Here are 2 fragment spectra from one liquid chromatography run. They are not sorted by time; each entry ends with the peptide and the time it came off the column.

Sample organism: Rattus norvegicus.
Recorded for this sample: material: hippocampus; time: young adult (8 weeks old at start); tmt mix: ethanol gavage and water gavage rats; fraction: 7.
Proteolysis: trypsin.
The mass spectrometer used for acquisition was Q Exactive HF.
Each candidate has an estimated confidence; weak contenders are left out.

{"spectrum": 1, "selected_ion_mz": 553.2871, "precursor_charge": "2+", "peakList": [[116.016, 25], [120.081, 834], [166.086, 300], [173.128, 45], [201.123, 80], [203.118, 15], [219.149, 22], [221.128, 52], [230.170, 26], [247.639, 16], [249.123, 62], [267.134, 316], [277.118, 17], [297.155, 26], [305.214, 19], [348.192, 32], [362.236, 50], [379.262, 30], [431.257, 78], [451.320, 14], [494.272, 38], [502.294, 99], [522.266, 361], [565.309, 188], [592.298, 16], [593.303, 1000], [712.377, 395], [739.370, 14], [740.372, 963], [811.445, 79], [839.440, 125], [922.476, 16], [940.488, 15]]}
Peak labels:
imm F	120.081
y1+	166.086
VT-CO internal	173.128
VT internal	201.123
y2-H2O+	249.123
y2+	267.134
cleaved tag	305.214
y3-H2O+	348.192
b1+	362.236
a2+	494.272
b2+	522.266
a3+	565.309
b3+	593.303
a4+	712.377
b4+	740.372
a5+	811.445
b5+	839.440
b6-H2O+	922.476
b6+	940.488
Top hit: (tmtpro)-GC(cam)AFVTF (confidence 99%)
tR = 96.4 min

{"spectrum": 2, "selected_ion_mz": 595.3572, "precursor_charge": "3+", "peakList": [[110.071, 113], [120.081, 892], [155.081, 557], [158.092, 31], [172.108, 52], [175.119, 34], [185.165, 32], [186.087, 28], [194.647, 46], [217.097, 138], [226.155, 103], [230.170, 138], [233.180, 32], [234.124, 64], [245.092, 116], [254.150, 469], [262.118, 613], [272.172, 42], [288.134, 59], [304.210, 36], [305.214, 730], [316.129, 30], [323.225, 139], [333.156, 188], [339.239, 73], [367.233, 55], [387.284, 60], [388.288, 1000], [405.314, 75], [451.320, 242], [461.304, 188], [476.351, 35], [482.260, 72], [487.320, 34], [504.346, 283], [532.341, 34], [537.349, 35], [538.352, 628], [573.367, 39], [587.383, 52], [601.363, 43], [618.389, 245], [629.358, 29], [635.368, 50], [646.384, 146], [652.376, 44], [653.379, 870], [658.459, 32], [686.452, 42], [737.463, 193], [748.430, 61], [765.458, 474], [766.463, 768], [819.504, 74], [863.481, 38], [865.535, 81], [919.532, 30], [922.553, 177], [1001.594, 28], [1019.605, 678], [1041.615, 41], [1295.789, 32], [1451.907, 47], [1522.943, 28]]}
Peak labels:
imm F	120.081
PG internal	155.081
NA-CO internal	158.092
NA internal	186.087
a2+	234.124
b2-NH3+	245.092
PGV internal	254.150
b2+	262.118
cleaved tag	305.214
b3-NH3+	316.129
b3+	333.156
PGVI internal	367.233
y1+	451.320
AK(tmtpro)-CO internal	476.351
PGVID internal	482.260
AK(tmtpro) internal	504.346
y2+	538.352
K(tmtpro)PG internal	587.383
NAK(tmtpro) internal	618.389
y3-H2O+	635.368
y3+	653.379
K(tmtpro)PGV internal	686.452
a4+	737.463
b4-NH3+	748.430
b4+	765.458
y4+	766.463
y5+	865.535
b6+	919.532
y6+	922.553
y7+	1019.605
y8+	1451.907
y9+	1522.943
Top hit: FNAK(tmtpro)PGVIDSK(tmtpro) (confidence 99%)
tR = 52.3 min